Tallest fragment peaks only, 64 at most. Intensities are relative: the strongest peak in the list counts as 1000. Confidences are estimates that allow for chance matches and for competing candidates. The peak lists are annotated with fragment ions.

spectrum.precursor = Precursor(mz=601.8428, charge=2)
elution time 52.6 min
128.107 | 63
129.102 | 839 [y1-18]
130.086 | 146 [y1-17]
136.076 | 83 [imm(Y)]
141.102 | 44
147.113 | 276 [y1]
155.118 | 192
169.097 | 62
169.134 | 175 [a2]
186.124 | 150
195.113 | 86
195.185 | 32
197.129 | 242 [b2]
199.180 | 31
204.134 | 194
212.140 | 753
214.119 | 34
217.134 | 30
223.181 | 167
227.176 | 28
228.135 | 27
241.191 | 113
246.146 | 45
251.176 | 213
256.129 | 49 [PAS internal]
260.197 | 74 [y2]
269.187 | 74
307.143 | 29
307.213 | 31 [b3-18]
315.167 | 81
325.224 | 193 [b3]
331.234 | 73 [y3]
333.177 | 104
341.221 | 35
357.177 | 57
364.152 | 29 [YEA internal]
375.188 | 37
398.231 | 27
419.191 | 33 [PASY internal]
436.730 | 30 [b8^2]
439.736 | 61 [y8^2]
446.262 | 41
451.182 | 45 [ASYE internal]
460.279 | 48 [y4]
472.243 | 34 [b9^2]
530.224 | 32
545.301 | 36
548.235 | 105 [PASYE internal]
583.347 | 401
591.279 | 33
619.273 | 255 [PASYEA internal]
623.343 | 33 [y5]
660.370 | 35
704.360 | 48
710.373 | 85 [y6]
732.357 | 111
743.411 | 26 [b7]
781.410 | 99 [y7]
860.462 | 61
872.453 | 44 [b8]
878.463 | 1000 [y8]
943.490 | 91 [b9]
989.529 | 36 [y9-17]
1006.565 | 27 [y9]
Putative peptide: [Delta:H(2)C(2)]-LGKPASYEAIK, probability 60%; another sequence or form, probability 40%
Measured neutral mass: 1201.671 Da

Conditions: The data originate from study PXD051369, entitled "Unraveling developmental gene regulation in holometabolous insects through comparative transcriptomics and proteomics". Sample origin: Bombyx mori. Conditions of this sample: material: whole animal; time: egg, freshly laid (white); stage: egg. The proteins were cleaved with trypsin. Precursors were fragmented using HCD; instrument: Orbitrap Exploris 480.